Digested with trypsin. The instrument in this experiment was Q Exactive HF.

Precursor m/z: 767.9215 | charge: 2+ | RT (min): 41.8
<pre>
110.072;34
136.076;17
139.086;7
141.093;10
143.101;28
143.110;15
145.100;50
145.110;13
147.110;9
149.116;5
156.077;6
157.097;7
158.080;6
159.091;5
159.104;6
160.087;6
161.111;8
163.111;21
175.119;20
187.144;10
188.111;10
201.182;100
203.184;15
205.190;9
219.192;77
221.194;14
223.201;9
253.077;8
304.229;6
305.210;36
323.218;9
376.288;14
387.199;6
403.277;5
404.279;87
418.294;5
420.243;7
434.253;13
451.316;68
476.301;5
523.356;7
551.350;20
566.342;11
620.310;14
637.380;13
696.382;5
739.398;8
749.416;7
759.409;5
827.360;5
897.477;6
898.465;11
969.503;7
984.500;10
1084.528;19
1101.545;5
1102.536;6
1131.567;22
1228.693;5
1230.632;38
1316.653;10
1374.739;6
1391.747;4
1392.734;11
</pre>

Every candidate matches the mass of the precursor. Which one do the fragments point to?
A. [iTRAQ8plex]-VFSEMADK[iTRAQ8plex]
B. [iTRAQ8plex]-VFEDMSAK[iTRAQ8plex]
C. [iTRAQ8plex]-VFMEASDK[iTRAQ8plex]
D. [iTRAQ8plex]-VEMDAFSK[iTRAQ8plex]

A, namely [iTRAQ8plex]-VFSEMADK[iTRAQ8plex]. Matched fragment ions of the b and y series: 11 for A, 6 for B, 8 for C and 4 for D.

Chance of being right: 99%
Labelled peaks: 404.279: b(1) | 451.316: y(1) | 1131.567: y(7) | 551.350: b(2) | 1084.528: b(7) | 376.288: a(1) | 637.380: y(3) | 566.342: y(2) | 898.465: b(5) | 984.500: y(6) | 969.503: b(6) | 749.416: b(4)-18 | 523.356: a(2) | 897.477: y(5) | 759.409: prec-17^2+